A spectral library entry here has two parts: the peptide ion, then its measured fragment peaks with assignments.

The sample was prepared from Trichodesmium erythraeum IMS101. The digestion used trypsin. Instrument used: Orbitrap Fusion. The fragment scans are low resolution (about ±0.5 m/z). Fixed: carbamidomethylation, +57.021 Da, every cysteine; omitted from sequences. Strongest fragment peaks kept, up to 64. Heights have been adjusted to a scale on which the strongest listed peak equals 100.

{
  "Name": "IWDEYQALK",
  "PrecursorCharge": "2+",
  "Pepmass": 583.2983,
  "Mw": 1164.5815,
  "mz_values": [1052.48, 873.45, 872.48, 867.44, 866.33, 861.96, 751.41, 707.41, 656.25, 622.36, 616.45, 608.23, 607.23, 594.25, 591.27, 560.16, 558.24, 543.34, 542.94, 537.13, 536.23, 522.13, 518.23, 515.30, 476.09, 459.20, 443.19, 442.30, 431.17, 424.01, 421.16, 416.26, 414.18, 408.18, 403.17, 396.20, 372.21, 363.11, 360.21, 341.17, 331.25, 327.20, 292.17, 285.07, 275.22, 272.15, 262.07, 245.13, 227.15, 226.17, 213.13, 201.14, 187.16, 186.08, 185.18, 175.13, 171.06, 159.06, 157.06, 147.09, 141.11, 136.14, 130.21, 129.05],
  "intensity_values": [17, 15, 22, 36, 100, 14, 25, 21, 16, 40, 17, 16, 18, 21, 16, 18, 16, 24, 19, 19, 17, 16, 36, 14, 19, 25, 16, 15, 17, 15, 17, 17, 14, 20, 18, 29, 21, 15, 16, 19, 32, 16, 14, 19, 18, 53, 14, 15, 28, 16, 14, 15, 26, 14, 20, 28, 16, 34, 15, 26, 50, 36, 24, 37],
  "assignment": ["y8", "", "", "y7 isotope", "y7", "", "y6", "b5", "", "y5", "", "", "", "", "", "", "", "", "", "", "", "", "", "", "", "y4", "", "y4-NH3", "", "", "", "", "", "", "", "", "", "", "", "", "y3", "", "", "", "", "a2", "", "", "", "", "", "", "", "", "", "", "", "immonium W", "", "y1", "", "immonium Y", "", "y1-H2O"]
}
Reliability: very high

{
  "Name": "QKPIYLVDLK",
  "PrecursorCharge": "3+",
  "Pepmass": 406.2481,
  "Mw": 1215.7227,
  "mz_values": [613.25, 588.43, 587.33, 584.34, 516.25, 503.33, 491.20, 475.21, 474.25, 457.21, 451.26, 450.23, 442.19, 422.26, 414.24, 404.17, 403.19, 389.10, 376.20, 375.21, 374.24, 373.04, 370.22, 359.17, 354.14, 353.23, 347.09, 344.10, 342.19, 337.22, 329.17, 328.17, 320.15, 315.17, 308.20, 293.10, 292.60, 279.17, 278.10, 277.18, 272.04, 270.63, 261.20, 260.16, 249.08, 240.16, 239.10, 228.19, 222.24, 215.15, 213.14, 212.10, 211.14, 201.02, 197.13, 185.10, 184.25, 183.21, 175.09, 147.05, 137.08, 136.07, 130.23, 129.16],
  "intensity_values": [18, 21, 31, 16, 18, 12, 15, 15, 30, 12, 12, 42, 17, 29, 12, 13, 25, 13, 21, 46, 15, 12, 13, 12, 21, 29, 15, 15, 15, 18, 17, 29, 12, 23, 16, 25, 11, 14, 18, 17, 13, 28, 26, 90, 21, 15, 17, 11, 19, 14, 13, 14, 45, 19, 24, 19, 13, 42, 21, 53, 20, 100, 42, 67],
  "assignment": ["", "", "y5", "", "", "", "", "", "y4", "y4-NH3", "b4-NH3 isotope", "b4-NH3", "", "", "", "", "", "", "", "y3", "", "", "", "", "", "", "", "", "", "", "", "", "", "", "", "", "", "", "", "", "", "", "", "y2", "", "", "b2-H2O", "", "", "", "", "", "", "", "", "", "", "", "", "y1", "", "immonium Y", "", "b2 2+ or y1-H2O"]
}
Reliability: very high

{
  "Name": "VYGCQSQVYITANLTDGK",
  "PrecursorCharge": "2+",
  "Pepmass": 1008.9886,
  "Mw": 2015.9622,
  "mz_values": [1291.58, 1097.54, 1096.53, 1095.47, 1086.38, 1060.52, 1041.73, 992.75, 976.23, 964.39, 932.46, 918.39, 911.87, 905.78, 903.48, 883.54, 881.73, 874.44, 858.85, 839.04, 831.51, 823.30, 820.47, 819.36, 806.39, 783.87, 779.95, 758.02, 749.82, 745.22, 719.36, 718.41, 712.27, 710.31, 666.96, 665.39, 659.22, 647.38, 632.32, 626.16, 622.29, 609.34, 589.20, 570.24, 533.21, 466.26, 460.25, 459.19, 453.16, 452.21, 433.08, 420.21, 407.19, 401.30, 398.17, 388.26, 384.05, 378.17, 337.18, 327.11, 319.12, 290.12, 263.18, 235.12],
  "intensity_values": [23, 71, 59, 61, 23, 20, 30, 40, 20, 35, 51, 25, 34, 20, 41, 31, 100, 20, 47, 58, 26, 25, 59, 79, 25, 36, 44, 23, 23, 28, 26, 22, 27, 20, 28, 22, 22, 25, 26, 21, 21, 24, 20, 24, 46, 31, 21, 26, 21, 40, 25, 62, 29, 24, 24, 22, 22, 30, 21, 32, 22, 21, 20, 45],
  "assignment": ["", "", "", "y10", "", "", "", "", "", "", "y9", "", "", "", "", "", "", "", "", "", "", "b7", "", "y8", "b7-NH3", "", "", "", "", "", "", "y7", "", "", "", "", "", "y6", "", "", "", "", "", "", "y5", "", "", "", "", "", "", "y4", "", "", "", "", "", "", "", "", "y3", "", "b2", "a2"]
}
Reliability: very high

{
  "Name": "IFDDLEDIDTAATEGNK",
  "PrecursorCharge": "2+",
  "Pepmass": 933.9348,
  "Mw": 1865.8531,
  "mz_values": [1144.33, 1134.45, 1118.40, 1062.50, 1009.47, 964.47, 963.42, 929.47, 907.42, 906.40, 900.47, 899.46, 896.46, 878.35, 872.58, 864.36, 857.38, 848.44, 825.13, 824.30, 802.24, 801.42, 797.17, 794.76, 792.53, 791.36, 785.44, 758.41, 738.37, 714.33, 671.30, 630.70, 619.33, 601.28, 575.25, 574.29, 560.22, 549.26, 548.27, 538.19, 531.31, 528.26, 527.33, 512.11, 511.14, 492.22, 491.17, 473.16, 448.20, 447.25, 430.21, 385.15, 379.12, 378.16, 371.21, 353.23, 318.13, 284.19, 261.11, 246.03, 233.18, 201.16, 175.07, 173.07],
  "intensity_values": [27, 35, 23, 28, 21, 20, 20, 27, 45, 32, 27, 38, 41, 21, 36, 27, 100, 22, 65, 26, 29, 21, 21, 49, 30, 37, 21, 35, 31, 30, 37, 25, 52, 24, 21, 29, 30, 25, 41, 39, 29, 35, 59, 24, 23, 20, 29, 28, 20, 35, 27, 21, 45, 65, 20, 22, 27, 25, 29, 23, 71, 34, 34, 29],
  "assignment": ["", "y11", "", "", "", "", "", "", "", "y9", "", "", "", "", "", "", "", "b7", "", "", "", "", "", "", "", "y8", "", "", "", "", "", "", "y6", "y6-H2O", "", "", "", "", "y5", "", "y5-NH3", "", "", "", "", "", "b4", "b4-H2O", "", "y4", "y4-NH3", "", "", "", "", "", "y3", "", "y2 or b2", "", "a2", "", "", ""]
}
Reliability: very high

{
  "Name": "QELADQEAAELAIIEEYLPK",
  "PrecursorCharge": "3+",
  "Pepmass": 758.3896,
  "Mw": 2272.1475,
  "mz_values": [1086.45, 1085.44, 1076.54, 1075.50, 1067.44, 1012.55, 1005.50, 1004.55, 901.38, 899.48, 892.45, 891.47, 873.36, 868.41, 867.39, 814.34, 797.33, 796.26, 779.35, 778.41, 740.49, 716.33, 650.25, 649.34, 634.21, 620.28, 609.23, 599.38, 570.28, 557.22, 553.24, 543.26, 539.28, 535.22, 520.22, 512.23, 456.30, 451.14, 443.10, 442.33, 424.20, 423.18, 415.14, 407.65, 399.16, 371.13, 357.27, 355.14, 341.24, 324.17, 310.18, 307.28, 259.13, 244.11, 243.10, 227.18, 226.15, 214.15, 201.12, 175.07, 173.13, 171.09, 170.11, 154.07],
  "intensity_values": [11, 21, 13, 13, 26, 10, 9, 16, 9, 37, 14, 24, 9, 12, 9, 20, 14, 11, 9, 26, 10, 10, 9, 17, 11, 9, 10, 18, 9, 18, 13, 13, 9, 16, 14, 9, 9, 9, 15, 12, 11, 9, 14, 11, 9, 9, 20, 14, 100, 10, 11, 9, 9, 46, 10, 10, 16, 28, 15, 9, 9, 30, 9, 9],
  "assignment": ["b10 isotope", "b10", "", "y9", "b10-H2O", "", "y8 isotope", "y8", "", "", "y7 isotope", "y7", "", "b16-H2O 2+ or b8-NH3", "b8-H2O", "b7", "b7-NH3", "", "y6 isotope", "y6", "", "", "y5 isotope", "y5", "", "", "", "", "", "b5", "", "b10 2+", "", "", "y4", "", "", "", "", "", "b4-H2O", "", "", "", "", "b3", "y3", "", "", "", "", "", "", "y2", "", "", "y2-H2O", "", "", "", "", "", "", ""]
}
Reliability: very high

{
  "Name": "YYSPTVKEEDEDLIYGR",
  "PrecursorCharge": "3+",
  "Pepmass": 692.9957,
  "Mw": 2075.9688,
  "mz_values": [1367.63, 1366.62, 1240.47, 1239.53, 1238.57, 1173.58, 1110.47, 1109.51, 939.47, 911.48, 876.43, 866.40, 865.41, 833.37, 832.89, 832.41, 827.36, 826.39, 825.38, 808.40, 799.54, 798.47, 783.36, 775.87, 755.37, 754.39, 737.34, 736.38, 726.85, 700.34, 699.36, 684.36, 683.83, 650.39, 642.34, 622.35, 621.28, 605.30, 604.68, 603.19, 560.25, 513.34, 508.30, 475.24, 447.20, 396.18, 395.20, 376.23, 328.21, 327.13, 300.13, 299.13, 286.09, 272.13, 263.10, 215.12, 199.14, 185.12, 175.18, 157.08, 147.18, 136.11, 130.18, 129.21],
  "intensity_values": [23, 19, 17, 31, 44, 16, 25, 38, 15, 36, 21, 27, 37, 15, 27, 15, 15, 33, 20, 20, 18, 40, 17, 14, 17, 18, 18, 27, 15, 20, 82, 22, 14, 14, 16, 22, 35, 19, 17, 19, 25, 15, 33, 20, 15, 16, 44, 14, 15, 35, 19, 70, 17, 17, 21, 15, 23, 43, 20, 17, 22, 100, 19, 15],
  "assignment": ["", "y11", "", "y10 isotope", "y10", "", "y9 isotope", "y9", "", "", "", "", "y7", "", "", "y14 2+", "", "", "", "", "", "", "", "", "", "", "", "y6", "", "", "", "", "y11 2+", "", "", "", "y5", "", "", "", "", "", "y4", "", "", "", "y3", "", "", "b2", "", "a2", "", "", "", "y2-NH3", "", "", "y1", "y1-H2O", "", "immonium Y", "", ""]
}
Reliability: very high